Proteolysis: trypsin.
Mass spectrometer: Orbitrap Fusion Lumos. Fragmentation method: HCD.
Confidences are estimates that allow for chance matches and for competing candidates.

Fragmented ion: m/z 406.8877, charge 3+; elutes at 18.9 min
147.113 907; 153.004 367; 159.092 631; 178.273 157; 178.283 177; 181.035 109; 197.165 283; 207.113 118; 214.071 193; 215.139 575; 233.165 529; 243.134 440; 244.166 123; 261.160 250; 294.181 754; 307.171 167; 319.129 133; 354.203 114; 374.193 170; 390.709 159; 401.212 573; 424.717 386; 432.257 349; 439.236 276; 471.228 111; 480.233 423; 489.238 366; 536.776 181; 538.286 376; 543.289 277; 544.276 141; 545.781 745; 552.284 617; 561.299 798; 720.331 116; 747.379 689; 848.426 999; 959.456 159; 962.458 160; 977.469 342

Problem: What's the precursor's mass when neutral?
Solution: Neutral mass: 1217.641 Da; formula: (m/z − 1.00728) × 3.

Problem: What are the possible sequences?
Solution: KLETWEREK [firm]

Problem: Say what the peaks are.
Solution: y_1 (147.113), immonium W (159.092), LE-CO internal (215.139), LE internal (243.134), b_3-NH3 (354.203), y_5²⁺ (374.193), parent-NH3³⁺ (401.212), y_6²⁺ (424.717), y_3 (432.257), y_7-H2O²⁺ (480.233), y_7²⁺ (489.238), b_8²⁺ (536.776), y_4-H2O (543.289), y_4-NH3 (544.276), y_8²⁺ (545.781), y_4 (561.299), y_5 (747.379), y_6 (848.426), y_7-H2O (959.456), y_7 (977.469)